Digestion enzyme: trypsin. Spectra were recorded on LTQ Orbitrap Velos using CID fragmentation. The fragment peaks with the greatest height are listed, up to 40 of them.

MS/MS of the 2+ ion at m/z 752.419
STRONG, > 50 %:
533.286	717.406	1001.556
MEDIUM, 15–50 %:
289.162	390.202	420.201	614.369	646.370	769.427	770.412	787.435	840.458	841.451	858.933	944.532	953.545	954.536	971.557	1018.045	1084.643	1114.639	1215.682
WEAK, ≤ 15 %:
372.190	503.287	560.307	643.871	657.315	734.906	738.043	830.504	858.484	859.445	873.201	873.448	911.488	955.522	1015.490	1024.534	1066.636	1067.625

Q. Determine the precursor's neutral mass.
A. A neutral mass of 1502.823 Da follows from (m/z − 1.00728) × 2.

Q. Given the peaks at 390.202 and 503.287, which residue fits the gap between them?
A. Delta = 113.085; match: leucine or isoleucine (L/I) (residue mass 113.084).

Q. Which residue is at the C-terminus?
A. R (arginine).

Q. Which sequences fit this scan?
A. EFLLGNIAILMGGR (confidence 0.99)

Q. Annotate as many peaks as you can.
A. y5+ = 533.286; y10+ = 1001.556; y7+ = 717.406; y4+ = 420.201; y6+ = 646.370; y11+ = 1114.639; b7-NH3+ = 770.412; y3+ = 289.162; b9+ = 971.557; b7-H2O+ = 769.427; b9-NH3+ = 954.536; b10+ = 1084.643; b3+ = 390.202; b11+ = 1215.682; b7+ = 787.435; y9+ = 944.532; b8-NH3+ = 841.451; b9-H2O+ = 953.545; y12++ = 614.369; b8-H2O+ = 840.458; b10-H2O+ = 1066.636; b3-H2O+ = 372.190; b4+ = 503.287; b5+ = 560.307

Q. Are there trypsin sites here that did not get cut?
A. None.